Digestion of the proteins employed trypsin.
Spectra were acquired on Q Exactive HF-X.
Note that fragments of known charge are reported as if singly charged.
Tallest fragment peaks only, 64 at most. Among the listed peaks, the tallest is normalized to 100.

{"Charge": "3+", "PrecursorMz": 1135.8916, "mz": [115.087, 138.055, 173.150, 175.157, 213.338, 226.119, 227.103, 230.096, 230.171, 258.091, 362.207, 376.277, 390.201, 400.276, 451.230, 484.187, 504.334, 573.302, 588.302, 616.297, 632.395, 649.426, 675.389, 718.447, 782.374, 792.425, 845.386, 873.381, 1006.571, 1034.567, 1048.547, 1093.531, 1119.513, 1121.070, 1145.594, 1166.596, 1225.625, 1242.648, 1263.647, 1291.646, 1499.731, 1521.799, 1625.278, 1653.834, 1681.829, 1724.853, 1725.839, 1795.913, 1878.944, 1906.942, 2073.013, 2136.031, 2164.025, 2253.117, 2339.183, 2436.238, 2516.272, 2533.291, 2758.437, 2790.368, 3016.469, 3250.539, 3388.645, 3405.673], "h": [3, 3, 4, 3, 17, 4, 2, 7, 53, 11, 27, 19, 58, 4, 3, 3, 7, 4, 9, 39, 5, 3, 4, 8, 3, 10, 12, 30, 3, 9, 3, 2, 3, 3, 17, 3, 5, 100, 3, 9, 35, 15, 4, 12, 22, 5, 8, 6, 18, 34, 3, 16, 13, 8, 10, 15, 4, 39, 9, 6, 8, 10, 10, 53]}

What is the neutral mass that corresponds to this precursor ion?
3404.653 Da; that is (m/z − 1.00728) times 3.

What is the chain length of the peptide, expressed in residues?
It has 22 residues.

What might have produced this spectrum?
(tmt)-C(cam)PEPC(cam)PPPK(tmt)C(cam)PQPC(cam)PPQQC(cam)QQK(tmt), probability 0.99

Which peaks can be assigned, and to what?
376.28,y1
504.33,y2
632.40,y3
792.43,y4
1048.55,y6
1145.59,y7
573.30,y7(2+)
1242.65,y8
1499.73,y10
1724.85,y12
2339.18,y15
2436.24,y16
2533.29,y17
2790.37,y19
3016.47,y21
390.20,b1
616.30,b3
873.38,b5
1521.80,b9
1681.83,b10
1906.94,b12
2164.03,b14
1225.63,y8-NH3
2516.27,y17-NH3
362.21,a1
588.30,a3
845.39,a5
1653.83,a10
1878.94,a12
2136.03,a14
3405.67,p
226.12,internal PQ
227.10,internal PE
230.10,internal PC(cam)-CO
258.09,internal PC(cam)
451.23,internal PPQQ
484.19,internal PEPC(cam)
649.43,internal PPPK(tmt)
230.17,intact tag

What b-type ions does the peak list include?
b1, b3, b5, b9, b10, b12 and b14.

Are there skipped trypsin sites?
The count is 1, after K9.